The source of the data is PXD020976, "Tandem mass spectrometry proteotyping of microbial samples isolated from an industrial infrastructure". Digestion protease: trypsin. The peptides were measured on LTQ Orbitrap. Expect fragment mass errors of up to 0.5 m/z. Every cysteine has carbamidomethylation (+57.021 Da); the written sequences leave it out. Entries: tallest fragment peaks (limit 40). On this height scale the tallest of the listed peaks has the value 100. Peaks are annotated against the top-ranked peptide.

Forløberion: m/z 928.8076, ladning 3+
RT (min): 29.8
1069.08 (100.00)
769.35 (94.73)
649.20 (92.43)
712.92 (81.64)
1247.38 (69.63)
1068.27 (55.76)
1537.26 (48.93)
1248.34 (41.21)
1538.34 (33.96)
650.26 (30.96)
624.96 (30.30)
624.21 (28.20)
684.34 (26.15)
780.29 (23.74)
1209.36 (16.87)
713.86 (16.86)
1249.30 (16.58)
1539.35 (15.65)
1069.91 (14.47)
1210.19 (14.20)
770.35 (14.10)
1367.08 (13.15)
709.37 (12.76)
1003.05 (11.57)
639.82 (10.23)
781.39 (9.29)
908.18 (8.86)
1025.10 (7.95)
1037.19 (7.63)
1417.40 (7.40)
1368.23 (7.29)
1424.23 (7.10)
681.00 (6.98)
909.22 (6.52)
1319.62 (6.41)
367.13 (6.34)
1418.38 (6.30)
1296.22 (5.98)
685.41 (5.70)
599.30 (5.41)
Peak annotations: 769.35 is b17(2+), 649.20 is y7, 712.92 is b16(2+), 1247.38 is y12, 1068.27 is b22(2+), 1248.34 is y12 13C, 650.26 is y7 13C, 624.21 is y12(2+), 684.34 is b15(2+), 780.29 is y8, 1209.36 is b26(2+), 709.37 is y14(2+), 1003.05 is b21(2+), 639.82 is b14-H2O(2+), 781.39 is y8 13C, 908.18 is y9, 1037.19 is y10, 1417.40 is y14, 681.00 is y13(2+), 1319.62 is b28(2+), 367.13 is y3, 1418.38 is y14 13C
Candidates:
1) LAGPQAAEGMVASLAGLPLEQMPGGAGYK [90%]
PTMs: none | Formula: C122H198N32O38S2 | Calculated mass: 2783.3986 Da | Mass error: +0.8 ppm | Cleavages seen: 9 of 28 | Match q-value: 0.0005 | Stretches of unproven order: L1-A15, P18-L19, P23-A26, G27-Y28